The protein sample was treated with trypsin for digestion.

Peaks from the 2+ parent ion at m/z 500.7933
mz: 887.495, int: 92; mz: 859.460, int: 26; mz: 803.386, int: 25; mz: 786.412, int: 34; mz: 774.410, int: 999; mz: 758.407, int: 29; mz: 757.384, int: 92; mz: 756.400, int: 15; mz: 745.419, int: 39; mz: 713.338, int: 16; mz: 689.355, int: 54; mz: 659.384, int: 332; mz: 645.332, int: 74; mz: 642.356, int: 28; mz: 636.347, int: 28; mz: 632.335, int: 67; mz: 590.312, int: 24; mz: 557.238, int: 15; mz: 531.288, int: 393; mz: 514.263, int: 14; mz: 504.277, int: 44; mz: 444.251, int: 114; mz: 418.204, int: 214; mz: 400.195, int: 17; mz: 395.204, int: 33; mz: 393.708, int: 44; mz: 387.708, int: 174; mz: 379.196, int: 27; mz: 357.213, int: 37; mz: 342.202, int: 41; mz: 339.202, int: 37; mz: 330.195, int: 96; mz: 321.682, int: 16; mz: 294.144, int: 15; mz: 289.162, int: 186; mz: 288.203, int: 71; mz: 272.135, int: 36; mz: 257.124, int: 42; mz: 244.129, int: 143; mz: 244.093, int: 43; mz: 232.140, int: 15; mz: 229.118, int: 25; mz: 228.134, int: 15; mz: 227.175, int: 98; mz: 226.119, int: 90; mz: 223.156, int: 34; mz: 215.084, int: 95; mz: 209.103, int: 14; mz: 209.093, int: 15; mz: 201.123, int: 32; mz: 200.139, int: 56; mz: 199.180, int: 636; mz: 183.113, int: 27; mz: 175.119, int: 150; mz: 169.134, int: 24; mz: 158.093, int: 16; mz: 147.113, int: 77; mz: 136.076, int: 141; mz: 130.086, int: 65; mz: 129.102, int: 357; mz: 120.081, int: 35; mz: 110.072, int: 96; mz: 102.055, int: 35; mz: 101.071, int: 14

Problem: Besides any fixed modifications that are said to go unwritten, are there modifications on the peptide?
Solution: None.

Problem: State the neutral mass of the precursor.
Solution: With 1.00728 as the proton mass, (m/z − 1.00728) × 2 = 999.572 Da.

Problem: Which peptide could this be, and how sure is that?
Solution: LIDKIENR
Reliability: near certain, 99%

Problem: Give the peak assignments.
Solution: 175.119 [y1] | 289.162 [y2] | 418.204 [y3] | 531.288 [y4] | 659.384 [y5] | 330.195 [y5^2] | 774.410 [y6] | 387.708 [y6^2] | 887.495 [y7] | 444.251 [y7^2] | 227.175 [b2] | 342.202 [b3] | 158.093 [y1-17] | 272.135 [y2-17] | 400.195 [y3-18] | 514.263 [y4-17] | 642.356 [y5-17] | 321.682 [y5-17^2] | 756.400 [y6-18] | 757.384 [y6-17] | 379.196 [y6-17^2] | 199.180 [a2] | 201.123 [int ID-28] | 229.118 [int ID] | 244.093 [int EN] | 244.129 [int DK] | 357.213 [int IDK] | 102.055 [immonium E]

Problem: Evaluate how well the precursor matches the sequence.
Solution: The m/z should be 500.7929 in theory, so the error is +0.8 ppm.

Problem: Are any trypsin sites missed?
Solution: The missed-cleavage count is 1, with no cut after K4.